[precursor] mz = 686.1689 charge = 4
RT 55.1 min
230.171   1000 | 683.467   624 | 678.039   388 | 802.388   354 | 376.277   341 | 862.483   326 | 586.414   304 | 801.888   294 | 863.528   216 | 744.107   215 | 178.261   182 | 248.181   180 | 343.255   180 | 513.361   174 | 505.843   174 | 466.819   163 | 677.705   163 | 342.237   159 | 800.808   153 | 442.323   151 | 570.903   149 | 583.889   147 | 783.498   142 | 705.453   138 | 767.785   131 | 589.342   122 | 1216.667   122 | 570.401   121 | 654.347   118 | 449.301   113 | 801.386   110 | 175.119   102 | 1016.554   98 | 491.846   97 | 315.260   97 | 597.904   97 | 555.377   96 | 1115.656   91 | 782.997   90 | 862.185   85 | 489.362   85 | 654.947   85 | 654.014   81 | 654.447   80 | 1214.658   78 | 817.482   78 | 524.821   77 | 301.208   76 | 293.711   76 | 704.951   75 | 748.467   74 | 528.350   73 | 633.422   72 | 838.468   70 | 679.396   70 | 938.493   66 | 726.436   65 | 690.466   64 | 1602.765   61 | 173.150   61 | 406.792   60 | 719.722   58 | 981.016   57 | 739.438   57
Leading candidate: [TMT6plex]-IVAPGK[TMT6plex]GILAADESTGSIAK[TMT6plex]R (strong, 90%)
Calculated mass: 2740.6419 Da | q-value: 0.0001 | Residues whose order the peaks leave open: P4-I8, A10-D12, S14-K20
Fragment ions:
y1	175.119
tag ion	230.171
a1	315.260
b1	343.255
b2	442.323
b3	513.361
y8(2+)	524.821
y9(2+)	589.342
b8(2+)	597.904
b9(2+)	654.447
b9(2+) iso1	654.947
b12(2+)	782.997
b12(2+) iso1	783.498

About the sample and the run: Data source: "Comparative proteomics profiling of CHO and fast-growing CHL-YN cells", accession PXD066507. The sample was obtained from Cricetulus griseus. The sample: tmt channels: CHO-K1-IgG cells, CHL-YN-IgG cells, lung tissue (triplicates); fraction: 24. The digest was prepared with trypsin. Mass spectrometer: Orbitrap Fusion Lumos. Fragmentation method: HCD.